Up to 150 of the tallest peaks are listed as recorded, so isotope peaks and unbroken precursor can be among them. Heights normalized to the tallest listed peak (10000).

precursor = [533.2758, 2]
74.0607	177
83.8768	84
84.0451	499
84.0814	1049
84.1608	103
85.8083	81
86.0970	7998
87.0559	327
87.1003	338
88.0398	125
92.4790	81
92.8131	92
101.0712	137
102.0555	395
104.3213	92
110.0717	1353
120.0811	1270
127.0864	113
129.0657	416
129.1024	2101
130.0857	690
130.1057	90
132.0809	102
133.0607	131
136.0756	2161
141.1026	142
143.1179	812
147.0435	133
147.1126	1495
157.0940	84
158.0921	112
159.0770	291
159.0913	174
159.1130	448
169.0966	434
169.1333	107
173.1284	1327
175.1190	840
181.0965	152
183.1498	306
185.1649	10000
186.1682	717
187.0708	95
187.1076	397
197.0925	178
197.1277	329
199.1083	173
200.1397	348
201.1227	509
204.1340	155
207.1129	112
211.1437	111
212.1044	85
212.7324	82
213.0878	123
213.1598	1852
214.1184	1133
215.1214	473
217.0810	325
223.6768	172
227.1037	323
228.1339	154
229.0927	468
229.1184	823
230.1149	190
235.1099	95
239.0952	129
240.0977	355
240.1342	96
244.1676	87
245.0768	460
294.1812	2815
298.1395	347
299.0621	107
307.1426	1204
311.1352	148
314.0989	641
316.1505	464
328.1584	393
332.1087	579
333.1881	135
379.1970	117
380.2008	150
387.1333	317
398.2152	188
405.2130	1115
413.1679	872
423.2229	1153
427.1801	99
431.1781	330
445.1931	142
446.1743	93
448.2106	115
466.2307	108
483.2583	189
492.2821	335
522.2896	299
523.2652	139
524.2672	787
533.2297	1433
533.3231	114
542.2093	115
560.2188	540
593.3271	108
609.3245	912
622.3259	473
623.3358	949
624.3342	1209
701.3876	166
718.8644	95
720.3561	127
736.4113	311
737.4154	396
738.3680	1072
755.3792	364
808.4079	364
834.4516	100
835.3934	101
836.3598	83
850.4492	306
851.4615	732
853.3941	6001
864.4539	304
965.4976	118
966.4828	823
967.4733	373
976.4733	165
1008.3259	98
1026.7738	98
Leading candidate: VIDESVEFK - 0.99
Modified residues: none
Formula: C48H76N10O17
Monoisotopic mass: 1064.5390 Da
Mass error: -1.8 ppm
Matched intensity: 63%
Backbone bonds with an ion: 8 of 8
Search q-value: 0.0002
Protein match: Alanine--tRNA ligase (ALA1, A0A2J8DPF8)
Protein's organism: Verticillium dahliae
Precursor neutral mass: 1064.537 Da
Explained peaks:
84.0451 → imm E-H2O
84.0814 → imm K-NH3
86.0970 → imm L/I
87.1003 → imm L/I isotope
88.0398 → imm D
102.0555 → imm E
120.0811 → imm F
129.1024 → y1-H2O
130.0857 → y1-NH3
130.1057 → y1-H2O isotope
147.1126 → y1
159.1130 → internal-SV-CO
169.0966 → internal-SV-H2O
185.1649 → a2
186.1682 → a2 isotope
187.1076 → internal-SV
201.1227 → internal-ID-CO
213.1598 → b2
217.0810 → internal-ES
229.1184 → internal-ID
245.0768 → internal-DE
294.1812 → y2
298.1395 → internal-ESV-H2O
314.0989 → internal-DES-H2O
316.1505 → internal-ESV
332.1087 → internal-DES
405.2130 → y3-H2O
423.2229 → y3
431.1781 → internal-DESV
445.1931 → internal-IDES
522.2896 → y4
524.2672 → precursor-H2O++
609.3245 → y5
720.3561 → y6-H2O
738.3680 → y6
836.3598 → y7-NH3
853.3941 → y7
966.4828 → y8

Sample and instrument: The biological source of the sample is Verticillium dahliae JR2. Experimental condition: strain: JR2; material: mycelium; medium: simulated xylem medium; time: 2 days; extract: GFP pull-down eluate. Proteolysis was carried out with trypsin. The instrument was Q Exactive HF. Processing: isotope clusters collapsed and converted to charge 1; other peaks left as measured.